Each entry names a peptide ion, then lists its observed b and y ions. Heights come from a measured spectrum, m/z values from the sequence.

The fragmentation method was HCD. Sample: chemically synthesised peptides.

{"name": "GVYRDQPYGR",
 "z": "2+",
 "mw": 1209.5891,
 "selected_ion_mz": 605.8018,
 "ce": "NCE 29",
 "data": [[157.097, 4, "b2"], [175.119, 35, "y1"], [232.140, 6, "y2"], [476.262, 6, "b4"], [492.257, 30, "y4"], [591.289, 100, "b5"], [620.315, 97, "y5"], [719.347, 31, "b6"], [735.342, 20, "y6"], [979.463, 11, "b8"], [1036.485, 18, "b9"], [1054.506, 11, "y8"]]}

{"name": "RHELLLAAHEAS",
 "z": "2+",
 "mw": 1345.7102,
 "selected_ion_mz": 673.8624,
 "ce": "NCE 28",
 "data": [[106.050, 1, "y1"], [294.167, 1, "b2"], [306.130, 2, "y3"], [381.735, 1, "b6^2"], [417.253, 6, "b7^2"], [423.210, 2, "b3"], [443.188, 12, "y4"], [452.772, 5, "b8^2"], [514.226, 5, "y5"], [521.301, 41, "b9^2"], [536.294, 2, "b4"], [585.263, 5, "y6"], [585.823, 100, "b10^2"], [621.341, 64, "b11^2"], [649.378, 5, "b5"], [698.347, 2, "y7"], [762.462, 9, "b6"], [833.499, 11, "b7"], [904.536, 38, "b8"], [1041.595, 6, "b9"], [1190.616, 2, "y11"]]}

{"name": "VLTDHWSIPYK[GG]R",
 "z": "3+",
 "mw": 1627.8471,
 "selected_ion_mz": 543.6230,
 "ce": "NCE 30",
 "data": [[175.119, 5, "y1"], [213.160, 9, "b2"], [339.190, 50, "y4^2"], [417.257, 5, "y2"], [420.206, 1, "b7^2"], [566.293, 3, "b5"], [580.320, 15, "y3"], [600.817, 9, "y8^2"], [658.331, 3, "y9^2"], [677.373, 100, "y4"], [708.855, 27, "y10^2"], [752.373, 4, "b6"], [765.397, 20, "y11^2"], [790.457, 5, "y5"], [839.405, 25, "b7"], [877.489, 14, "y6"], [952.489, 5, "b8"], [1063.568, 8, "y7"]]}

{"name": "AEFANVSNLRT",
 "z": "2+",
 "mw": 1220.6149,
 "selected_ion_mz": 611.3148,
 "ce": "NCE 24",
 "data": [[120.066, 2, "y1"], [201.087, 91, "b2"], [276.167, 22, "y2"], [348.155, 61, "b3"], [389.251, 12, "y3"], [402.222, 5, "y7^2"], [419.193, 22, "b4"], [437.741, 2, "y8^2"], [503.294, 17, "y4"], [511.275, 50, "y9^2"], [533.235, 10, "b5"], [551.786, 11, "b10^2"], [575.796, 2, "y10^2"], [590.326, 100, "y5"], [632.304, 15, "b6"], [689.394, 24, "y6"], [719.336, 1, "b7"], [803.437, 40, "y7"], [874.474, 27, "y8"], [946.463, 2, "b9"], [1021.543, 22, "y9"]]}

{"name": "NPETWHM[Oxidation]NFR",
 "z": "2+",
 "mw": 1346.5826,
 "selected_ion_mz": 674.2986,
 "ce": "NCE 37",
 "data": [[175.119, 100, "y1"], [212.103, 100, "b2"], [322.187, 35, "y2"], [341.146, 65, "b3"], [360.666, 42, "y5^2"], [436.230, 81, "y3"], [442.193, 12, "b4"], [504.229, 19, "y7^2"], [583.266, 73, "y4"], [617.277, 15, "y9^2"], [720.325, 100, "y5"], [906.404, 54, "y6"], [1007.452, 85, "y7"]]}

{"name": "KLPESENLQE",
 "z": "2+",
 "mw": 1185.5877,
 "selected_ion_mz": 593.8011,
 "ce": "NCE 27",
 "data": [[148.060, 37, "y1"], [242.186, 32, "b2"], [276.119, 30, "y2"], [339.239, 1, "b3"], [389.203, 4, "y3"], [399.703, 13, "b7^2"], [456.245, 27, "b8^2"], [468.282, 13, "b4"], [503.246, 3, "y4"], [520.275, 9, "b9^2"], [555.314, 5, "b5"], [684.356, 14, "b6"], [719.321, 2, "y6"], [798.399, 100, "b7"], [911.483, 86, "b8"], [945.416, 36, "y8"], [1039.542, 37, "b9"]]}

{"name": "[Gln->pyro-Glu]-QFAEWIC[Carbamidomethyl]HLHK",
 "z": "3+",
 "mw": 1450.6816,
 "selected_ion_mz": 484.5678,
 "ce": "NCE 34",
 "data": [[147.113, 42, "y1"], [259.108, 24, "b2"], [284.172, 52, "y2"], [330.145, 20, "b3"], [347.676, 22, "y5^2"], [397.256, 21, "y3"], [404.218, 43, "y6^2"], [459.187, 4, "b4"], [497.258, 63, "y7^2"], [534.315, 28, "y4"], [561.779, 15, "y8^2"], [597.298, 26, "y9^2"], [645.267, 5, "b5"], [694.345, 100, "y5"], [807.429, 51, "y6"], [993.509, 14, "y7"]]}

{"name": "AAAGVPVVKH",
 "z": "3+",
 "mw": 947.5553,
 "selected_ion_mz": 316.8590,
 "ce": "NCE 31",
 "data": [[143.081, 47, "b2"], [156.077, 100, "y1"], [214.119, 2, "b3"], [271.140, 7, "b4"], [284.172, 31, "y2"], [290.184, 87, "y5^2"], [339.719, 2, "y6^2"], [370.208, 3, "b5"], [383.240, 29, "y3"], [403.748, 1, "y8^2"], [482.309, 17, "y4"], [579.361, 54, "y5"], [735.451, 2, "y7"]]}

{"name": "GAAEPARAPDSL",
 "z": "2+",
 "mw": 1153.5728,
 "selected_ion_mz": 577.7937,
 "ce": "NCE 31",
 "data": [[129.066, 11, "b2"], [132.102, 4, "y1"], [200.103, 36, "b3"], [219.134, 6, "y2"], [329.146, 16, "b4"], [413.725, 26, "y8^2"], [431.214, 5, "y4"], [502.251, 3, "y5"], [653.337, 3, "b7"], [658.352, 2, "y6"], [724.374, 4, "b8"], [729.389, 4, "y7"], [826.442, 100, "y8"], [936.453, 4, "b10"], [955.484, 6, "y9"], [1023.485, 2, "b11"], [1026.521, 3, "y10"]]}

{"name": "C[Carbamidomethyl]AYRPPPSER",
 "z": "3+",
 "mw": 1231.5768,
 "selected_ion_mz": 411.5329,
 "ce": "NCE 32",
 "data": [[175.119, 45, "y1"], [232.075, 11, "b2"], [276.123, 29, "b4^2"], [293.153, 13, "y5^2"], [324.650, 19, "b5^2"], [341.680, 20, "y6^2"], [391.194, 31, "y3"], [395.138, 2, "b3"], [419.730, 18, "y7^2"], [488.246, 76, "y4"], [501.262, 99, "y8^2"], [536.780, 100, "y9^2"], [551.240, 14, "b4"], [585.299, 26, "y5"], [682.352, 67, "y6"]]}

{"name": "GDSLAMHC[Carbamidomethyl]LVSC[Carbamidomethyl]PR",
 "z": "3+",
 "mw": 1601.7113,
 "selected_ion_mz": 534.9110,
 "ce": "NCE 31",
 "data": [[173.056, 26, "b2"], [175.119, 7, "y1"], [260.088, 21, "b3"], [272.172, 16, "y2"], [373.172, 1, "b4"], [432.202, 15, "y3"], [446.212, 6, "y7^2"], [514.742, 92, "y8^2"], [519.234, 100, "y4"], [580.262, 28, "y9^2"], [615.781, 94, "y10^2"], [618.303, 63, "y5"], [672.323, 35, "y11^2"], [715.839, 55, "y12^2"], [731.387, 38, "y6"], [872.339, 5, "b8"], [891.418, 63, "y7"], [985.423, 5, "b9"], [1028.476, 16, "y8"], [1159.517, 2, "y9"]]}